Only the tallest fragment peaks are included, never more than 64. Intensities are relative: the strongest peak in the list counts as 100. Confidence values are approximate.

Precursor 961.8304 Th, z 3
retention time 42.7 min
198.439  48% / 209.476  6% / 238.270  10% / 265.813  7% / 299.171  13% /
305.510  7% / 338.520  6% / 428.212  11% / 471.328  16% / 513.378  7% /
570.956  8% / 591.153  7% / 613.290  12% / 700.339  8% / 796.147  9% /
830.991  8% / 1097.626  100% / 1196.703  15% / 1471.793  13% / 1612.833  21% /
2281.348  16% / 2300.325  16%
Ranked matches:
1. (+57.02)-IQENATPVQNM(+15.99)LSSTVPVNSTQPVKK | 25%
2. (+57.02)-IQENATP(+15.99)VQNMLSSTVPVNSTQPVKK | 15%
Too few site-determining ions to place the modification firmly.
Observed mass: 2882.469 Da
Explained peaks (best match): 471.328 = y4; 1097.626 = y10; 1196.703 = y11; 1471.793 = y14; 299.171 = b2; 428.212 = b3; 613.290 = b5

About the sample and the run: The sample originates from Schistosoma mansoni. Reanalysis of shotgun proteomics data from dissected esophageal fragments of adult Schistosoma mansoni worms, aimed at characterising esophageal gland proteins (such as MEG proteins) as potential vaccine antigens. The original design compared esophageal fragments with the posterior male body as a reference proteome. Sample details: material: esophageal fragment of adult worm; time: adult, 45 days after mouse infection. Digest: trypsin. Run on Q Exactive HF.